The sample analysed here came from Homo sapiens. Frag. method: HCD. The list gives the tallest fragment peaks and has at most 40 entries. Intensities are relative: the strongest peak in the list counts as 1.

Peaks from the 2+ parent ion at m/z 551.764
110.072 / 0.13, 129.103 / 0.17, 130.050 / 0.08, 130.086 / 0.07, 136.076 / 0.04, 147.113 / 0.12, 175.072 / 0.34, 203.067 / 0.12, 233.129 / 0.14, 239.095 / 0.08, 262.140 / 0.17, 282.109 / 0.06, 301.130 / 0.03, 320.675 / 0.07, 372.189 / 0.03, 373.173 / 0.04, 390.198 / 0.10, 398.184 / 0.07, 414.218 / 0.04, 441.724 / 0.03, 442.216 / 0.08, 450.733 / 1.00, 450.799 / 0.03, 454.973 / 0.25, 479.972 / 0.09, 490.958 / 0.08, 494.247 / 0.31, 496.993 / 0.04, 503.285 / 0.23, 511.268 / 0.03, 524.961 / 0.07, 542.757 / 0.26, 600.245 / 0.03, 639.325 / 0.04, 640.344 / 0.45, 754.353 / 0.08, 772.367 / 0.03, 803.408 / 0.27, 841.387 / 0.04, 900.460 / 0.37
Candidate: DSPYHLQDK
P(correct): 0.99
Elemental formula: C48H71N13O17
Theoretical neutral mass: 1101.5091 Da
Share of listed intensity explained: 84%
From protein: Protein AKNAD1 (AKNAD1, Q5T1N1)
Measured neutral mass: 1101.513 Da
Order not fixed by the main ion series: none
Fragment assignments:
H immonium: 110.072
y1-H2O: 129.103
y1-NH3: 130.086
Y immonium: 136.076
y1: 147.113
a2: 175.072
b2: 203.067
y2: 262.140
b3-H2O: 282.109
internal YH: 301.130
y5++: 320.675
y3-H2O: 372.189
y3-NH3: 373.173
y3: 390.198
internal PYH: 398.184
internal YHL: 414.218
y7-H2O++: 441.724
y7-NH3++: 442.216
y7++: 450.733
y8++: 494.247
y4: 503.285
internal PYHL: 511.268
prec-H2O++: 542.757
b5: 600.245
internal PYHLQ: 639.325
y5: 640.344
internal PYHLQD: 754.353
y6: 803.408
b7: 841.387
y7: 900.460